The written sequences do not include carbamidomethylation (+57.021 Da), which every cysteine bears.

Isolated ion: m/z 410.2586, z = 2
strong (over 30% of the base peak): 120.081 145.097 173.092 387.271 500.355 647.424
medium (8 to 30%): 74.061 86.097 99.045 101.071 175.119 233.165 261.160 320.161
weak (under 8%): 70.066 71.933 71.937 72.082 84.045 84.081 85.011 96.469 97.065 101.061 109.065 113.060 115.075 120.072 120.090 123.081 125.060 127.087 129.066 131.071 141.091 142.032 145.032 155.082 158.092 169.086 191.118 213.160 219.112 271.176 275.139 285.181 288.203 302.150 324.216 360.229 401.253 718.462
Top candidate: TAFLVLR
Confidence: 0.99
Elemental formula: C39H66N10O9
Precursor mass error: +1.5 ppm
Explained intensity: 86%
Bonds covered: 6 of 6
Protein: Aspartate--tRNA ligase, cytoplasmic (WBGene00090213, A0A2A6BQB3)
Species: Pristionchus pacificus
Neutral mass: 818.503 Da
What each peak is: imm(V) (72.082), a1+ (74.061), imm(L/I) (86.097), imm(F) (120.081), a2+ (145.097), b2-H2O+ (155.082), y1-NH3+ (158.092), b2+ (173.092), y1+ (175.119), internal-AF-CO (191.118), internal-LV (213.160), internal-AF (219.112), internal-FL-CO (233.165), internal-FL (261.160), y2-NH3+ (271.176), y2+ (288.203), b3-H2O+ (302.150), b3+ (320.161), y5++ (324.216), internal-FLV (360.229), y3+ (387.271), p-H2O++ (401.253), y4+ (500.355), y5+ (647.424), y6+ (718.462)

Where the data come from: The study covers Caenorhabditis briggsae and Pristionchus pacificus. Sample conditions: material: whole animals (gravid adults); genotype: wild type; treatment: IgG control (rabbit IgG); time: adult; extract: immunoprecipitation. Digestion enzyme: trypsin. The instrument was Q Exactive Plus, and the fragmentation method was HCD.